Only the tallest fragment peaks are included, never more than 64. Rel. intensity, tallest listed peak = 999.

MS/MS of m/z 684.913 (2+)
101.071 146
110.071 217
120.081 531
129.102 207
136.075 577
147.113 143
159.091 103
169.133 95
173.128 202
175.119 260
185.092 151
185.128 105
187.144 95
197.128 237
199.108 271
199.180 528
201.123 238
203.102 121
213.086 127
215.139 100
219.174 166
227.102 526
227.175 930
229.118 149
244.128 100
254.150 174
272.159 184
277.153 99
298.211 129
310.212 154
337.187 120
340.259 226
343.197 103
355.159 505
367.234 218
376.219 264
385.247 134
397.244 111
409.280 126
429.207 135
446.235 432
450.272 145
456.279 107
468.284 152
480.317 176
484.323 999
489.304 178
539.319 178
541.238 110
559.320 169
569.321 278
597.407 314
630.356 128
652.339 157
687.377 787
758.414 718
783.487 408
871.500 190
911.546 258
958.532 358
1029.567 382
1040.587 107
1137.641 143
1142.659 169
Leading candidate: ILIASLAGALPSSR - firm, 99%
Mods: none
Chemical formula: C61H109N17O18
Matched intensity: 39%
Residues whose order the peaks leave open: P11-S13
Fragment ions: [(175.119, "y1+"), (446.235, "y4+"), (559.320, "y5+"), (630.356, "y6+"), (687.377, "y7+"), (758.414, "y8+"), (871.500, "y9+"), (958.532, "y10+"), (1029.567, "y11+"), (1142.659, "y12+"), (227.175, "b2+"), (340.259, "b3+"), (429.207, "y4-NH3+"), (480.317, "b5-H2O+"), (199.180, "a2+"), (254.150, "internal-IAS-H2O"), (272.159, "internal-IAS"), (298.211, "internal-LIA"), (343.197, "internal-ASLA"), (385.247, "internal-LIAS")]

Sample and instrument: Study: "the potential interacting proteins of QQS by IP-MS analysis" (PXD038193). The sample comes from Arabidopsis thaliana. The sample: material: anthers; time: flower stage 12-15; genotype: QQS overexpression (35S:QQS-Flag); extract: anti-FLAG immunoprecipitation. Cleaved with trypsin. Fragment spectra were generated by HCD and measured on LTQ.